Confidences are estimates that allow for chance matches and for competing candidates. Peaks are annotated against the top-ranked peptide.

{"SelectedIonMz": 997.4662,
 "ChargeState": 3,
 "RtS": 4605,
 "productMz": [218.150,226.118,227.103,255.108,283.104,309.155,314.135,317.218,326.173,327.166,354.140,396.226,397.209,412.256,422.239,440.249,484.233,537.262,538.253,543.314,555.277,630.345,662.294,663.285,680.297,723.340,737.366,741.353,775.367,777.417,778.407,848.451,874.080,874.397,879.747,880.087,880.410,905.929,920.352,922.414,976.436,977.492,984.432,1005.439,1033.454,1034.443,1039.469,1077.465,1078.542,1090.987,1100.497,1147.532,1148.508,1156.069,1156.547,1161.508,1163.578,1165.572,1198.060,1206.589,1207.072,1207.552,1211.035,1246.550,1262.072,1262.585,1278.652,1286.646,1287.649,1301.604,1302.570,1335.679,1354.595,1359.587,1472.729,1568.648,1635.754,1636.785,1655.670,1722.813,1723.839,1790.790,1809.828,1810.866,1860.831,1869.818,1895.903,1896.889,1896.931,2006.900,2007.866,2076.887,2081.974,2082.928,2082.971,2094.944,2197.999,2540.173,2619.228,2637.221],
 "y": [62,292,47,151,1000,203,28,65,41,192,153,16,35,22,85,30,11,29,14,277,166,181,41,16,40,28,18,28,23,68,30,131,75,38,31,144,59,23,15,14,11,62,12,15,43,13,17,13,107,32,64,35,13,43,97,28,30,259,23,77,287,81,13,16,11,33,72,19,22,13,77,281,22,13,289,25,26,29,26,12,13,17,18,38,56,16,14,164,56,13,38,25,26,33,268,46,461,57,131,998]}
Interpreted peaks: 218.15 = y2, 317.22 = y3, 543.31 = y5, 630.35 = y6, 777.42 = y7, 848.45 = y8, 977.49 = y9, 1078.54 = y10, 1165.57 = y11, 1278.65 = y12, 1335.68 = y13, 1472.73 = y14, 1722.81 = y16, 1896.89 = y18, 2082.97 = y19, 2198.00 = y20, 2540.17 = y23, 2637.22 = y24, 283.10 = b4, 354.14 = b5, 680.30 = b8, 1090.99 = y20-NH3 2+, 1147.53 = y21-NH3 2+, 1198.06 = y22-NH3 2+, 1262.07 = y23-NH3 2+, 2619.23 = y24-H2O, 662.29 = b8-H2O, 775.37 = b9-H2O, 1077.47 = b11-NH3, 255.11 = a4, 226.12 = internal PQ, 227.10 = internal PE, 309.16 = internal PQT-H2O, 314.14 = internal SPE, 326.17 = internal PEV, 327.17 = internal PQT, 397.21 = internal PEVA, 440.25 = internal PQTI, 555.28 = internal PQTID, 741.35 = internal PQTIDW
Suggested sequence: GN(-nh3)GAAPQTIDWSSSYHGLSTEAFSPEVAK
Estimated confidence: 0.70
Precursor neutral mass: 2989.377 Da

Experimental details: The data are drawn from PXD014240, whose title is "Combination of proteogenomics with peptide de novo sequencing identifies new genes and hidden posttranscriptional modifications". Organism(s): Sordaria macrospora. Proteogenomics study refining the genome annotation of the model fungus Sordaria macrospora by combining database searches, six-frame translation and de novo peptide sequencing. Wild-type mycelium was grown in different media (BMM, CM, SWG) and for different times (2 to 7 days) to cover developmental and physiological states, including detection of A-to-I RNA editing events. Enzyme: trypsin.